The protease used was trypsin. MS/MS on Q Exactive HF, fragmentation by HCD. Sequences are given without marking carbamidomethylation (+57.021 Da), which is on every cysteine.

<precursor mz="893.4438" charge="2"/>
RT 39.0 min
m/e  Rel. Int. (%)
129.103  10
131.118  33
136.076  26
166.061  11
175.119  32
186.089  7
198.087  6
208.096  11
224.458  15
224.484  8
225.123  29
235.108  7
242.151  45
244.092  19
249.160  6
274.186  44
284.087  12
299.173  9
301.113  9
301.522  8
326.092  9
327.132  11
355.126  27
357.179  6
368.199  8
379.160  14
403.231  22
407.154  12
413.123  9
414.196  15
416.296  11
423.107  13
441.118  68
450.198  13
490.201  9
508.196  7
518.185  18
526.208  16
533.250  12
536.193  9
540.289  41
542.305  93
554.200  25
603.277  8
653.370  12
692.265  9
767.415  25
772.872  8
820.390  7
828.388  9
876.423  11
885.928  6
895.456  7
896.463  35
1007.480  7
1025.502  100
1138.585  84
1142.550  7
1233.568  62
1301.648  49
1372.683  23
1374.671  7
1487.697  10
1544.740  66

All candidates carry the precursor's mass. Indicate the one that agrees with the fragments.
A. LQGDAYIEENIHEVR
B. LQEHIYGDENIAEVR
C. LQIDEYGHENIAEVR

A. Matched b and y ions per candidate: 17 for A, 6 for B and 6 for C.

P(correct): 0.99
Peak annotations:
1025.502  y8
1138.585  y9
1544.740  y13
1301.648  y10
242.151  b2
274.186  y2
540.289  y4
896.463  y7
175.119  y1
225.123  b2-NH3
136.076  immonium Y
767.415  y6
1372.683  y11
403.231  y3
244.092  EN internal
414.196  b4
407.154  GDAY internal
653.370  y5
1487.697  y12
299.173  b3
301.113  QGD internal
828.388  y14-NH3(2+)
772.872  y13(2+)
186.089  QG internal
1007.480  y8-H2O
235.108  AY internal
357.179  ENI internal